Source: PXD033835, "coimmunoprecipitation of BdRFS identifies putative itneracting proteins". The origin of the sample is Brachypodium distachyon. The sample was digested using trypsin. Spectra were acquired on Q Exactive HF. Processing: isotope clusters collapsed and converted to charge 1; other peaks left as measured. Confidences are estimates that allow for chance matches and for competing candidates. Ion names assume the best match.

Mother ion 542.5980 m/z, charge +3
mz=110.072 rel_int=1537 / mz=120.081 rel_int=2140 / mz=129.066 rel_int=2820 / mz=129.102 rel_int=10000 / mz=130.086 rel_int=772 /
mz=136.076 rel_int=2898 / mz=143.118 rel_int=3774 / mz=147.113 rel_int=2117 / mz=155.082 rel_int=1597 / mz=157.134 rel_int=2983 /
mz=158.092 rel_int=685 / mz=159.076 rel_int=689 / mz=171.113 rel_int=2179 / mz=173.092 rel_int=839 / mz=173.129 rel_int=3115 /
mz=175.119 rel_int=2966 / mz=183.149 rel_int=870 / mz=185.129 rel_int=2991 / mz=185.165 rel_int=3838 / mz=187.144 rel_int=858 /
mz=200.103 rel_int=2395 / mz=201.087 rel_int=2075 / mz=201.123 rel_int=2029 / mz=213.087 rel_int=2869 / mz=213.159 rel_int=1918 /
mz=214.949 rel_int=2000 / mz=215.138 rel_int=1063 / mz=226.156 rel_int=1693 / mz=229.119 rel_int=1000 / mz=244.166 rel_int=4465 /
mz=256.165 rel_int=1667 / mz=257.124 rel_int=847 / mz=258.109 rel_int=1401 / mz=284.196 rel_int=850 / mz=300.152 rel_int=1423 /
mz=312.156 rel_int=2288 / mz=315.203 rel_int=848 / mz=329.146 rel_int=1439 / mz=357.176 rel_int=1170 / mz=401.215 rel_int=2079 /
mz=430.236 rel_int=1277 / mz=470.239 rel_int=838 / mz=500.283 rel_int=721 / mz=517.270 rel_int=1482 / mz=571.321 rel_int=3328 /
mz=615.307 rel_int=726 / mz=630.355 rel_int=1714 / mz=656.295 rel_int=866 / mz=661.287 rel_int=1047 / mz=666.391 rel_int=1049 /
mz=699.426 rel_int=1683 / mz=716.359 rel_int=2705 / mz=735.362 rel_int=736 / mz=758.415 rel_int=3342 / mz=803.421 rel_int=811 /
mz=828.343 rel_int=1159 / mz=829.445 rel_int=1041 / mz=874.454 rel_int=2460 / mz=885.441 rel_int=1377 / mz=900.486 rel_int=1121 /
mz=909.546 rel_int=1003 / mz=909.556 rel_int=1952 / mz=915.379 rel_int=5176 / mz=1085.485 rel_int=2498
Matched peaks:
mz,ion
129.102,y1-H2O
915.379,y9
129.066,b2
1085.485,y11
200.103,b3
147.113,y1
110.072,imm(H)
329.146,b4
828.343,y8
656.295,y6
470.239,y4
130.086,y1-NH3
Leading candidate: AGAEVIGISGDDAAS(fo)HK - high, 85%
Modifications: formylation on S15
Molecular formula: C67H108N20O27
Monoisotopic mass: 1624.7693 Da
Share of listed intensity explained: 25%
Bonds covered: 9 of 16
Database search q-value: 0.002
Taxon: Brachypodium distachyon
Measured neutral mass: 1624.772 Da